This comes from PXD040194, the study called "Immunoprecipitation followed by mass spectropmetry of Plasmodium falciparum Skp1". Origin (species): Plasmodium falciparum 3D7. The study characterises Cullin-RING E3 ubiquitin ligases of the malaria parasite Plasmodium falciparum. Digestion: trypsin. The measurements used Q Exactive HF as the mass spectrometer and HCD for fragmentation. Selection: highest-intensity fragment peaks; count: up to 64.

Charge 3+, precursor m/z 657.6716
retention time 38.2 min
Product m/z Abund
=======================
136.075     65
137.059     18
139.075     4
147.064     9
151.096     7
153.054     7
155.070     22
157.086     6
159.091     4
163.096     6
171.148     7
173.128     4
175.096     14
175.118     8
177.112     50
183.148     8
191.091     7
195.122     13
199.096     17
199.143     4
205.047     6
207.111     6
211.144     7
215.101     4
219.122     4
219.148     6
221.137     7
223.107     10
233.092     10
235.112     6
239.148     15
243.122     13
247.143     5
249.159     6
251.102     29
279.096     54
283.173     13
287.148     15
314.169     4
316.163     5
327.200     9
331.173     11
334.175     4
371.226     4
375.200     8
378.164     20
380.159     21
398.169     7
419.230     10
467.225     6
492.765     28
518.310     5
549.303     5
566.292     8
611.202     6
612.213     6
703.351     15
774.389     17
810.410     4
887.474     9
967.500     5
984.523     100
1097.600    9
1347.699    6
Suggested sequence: YDVVFSYLPLAHVYER
Confidence in the match: 99%
Lower-ranked matches: nothing close
PTMs: none | Matched intensity: 57% | Bonds covered: 11 of 15 | Observed mass: 1969.993 Da
Explained peaks: 136.075: immonium Y, 171.148: VV-CO internal, 175.118: y1, 183.148: LP-CO internal, 199.143: VV internal, 211.144: LP internal, 215.101: DV internal, 219.148: VF-CO internal, 247.143: VF internal, 251.102: a2, 279.096: b2, 314.169: DVV internal, 316.163: VFS-H2O internal, 334.175: VFS internal, 378.164: b3, 380.159: FSY-H2O internal, 398.169: FSY internal, 467.225: y3, 492.765: y8(2+), 518.310: PLAHV internal, 549.303: y9(2+), 566.292: y4, 703.351: y5, 774.389: y6, 887.474: y7, 967.500: y8-NH3, 984.523: y8, 1097.600: y9, 1347.699: y11